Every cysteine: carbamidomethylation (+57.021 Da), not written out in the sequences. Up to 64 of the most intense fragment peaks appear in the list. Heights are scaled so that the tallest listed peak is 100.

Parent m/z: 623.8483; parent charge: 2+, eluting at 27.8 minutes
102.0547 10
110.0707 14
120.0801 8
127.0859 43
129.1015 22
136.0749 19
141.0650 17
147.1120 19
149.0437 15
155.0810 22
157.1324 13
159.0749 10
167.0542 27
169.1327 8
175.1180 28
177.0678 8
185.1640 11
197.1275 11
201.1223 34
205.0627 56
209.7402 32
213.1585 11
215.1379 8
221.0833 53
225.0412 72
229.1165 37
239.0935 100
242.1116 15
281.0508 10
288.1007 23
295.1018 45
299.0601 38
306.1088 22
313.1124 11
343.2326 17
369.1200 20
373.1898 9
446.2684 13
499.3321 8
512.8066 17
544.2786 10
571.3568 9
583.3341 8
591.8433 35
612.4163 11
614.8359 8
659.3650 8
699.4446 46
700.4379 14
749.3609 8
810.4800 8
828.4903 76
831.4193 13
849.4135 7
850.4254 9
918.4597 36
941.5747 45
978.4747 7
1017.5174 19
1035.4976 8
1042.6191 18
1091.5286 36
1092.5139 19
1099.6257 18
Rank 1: M[Oxidation]GTIESLRPVK
Match probability: 90%
PTMs: oxidation on M1; Molecular formula: C53H95N15O17S; Share of listed intensity explained: 34%; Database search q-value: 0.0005; Precursor neutral mass: 1245.682 Da; Residues the ladder does not order: M1-G2, P9-V10
Peak assignments:
- 147.11: y1
- 343.23: y3
- 499.33: y4
- 612.42: y5
- 699.44: y6
- 828.49: y7
- 941.57: y8
- 1042.62: y9
- 205.06: b2
- 306.11: b3
- 129.10: y1-H2O
- 810.48: y7-H2O
- 512.81: y9-H2O^2
- 141.07: b2-CH4SO
- 242.11: b3-CH4SO
- 288.10: b3-H2O
- 177.07: a2
- 591.84: prec-CH4SO^2
- 614.84: prec-H2O^2
- 102.05: imm E

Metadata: The peptides come from proteins digested with trypsin. Measurements were performed with Q Exactive HF-X as the instrument.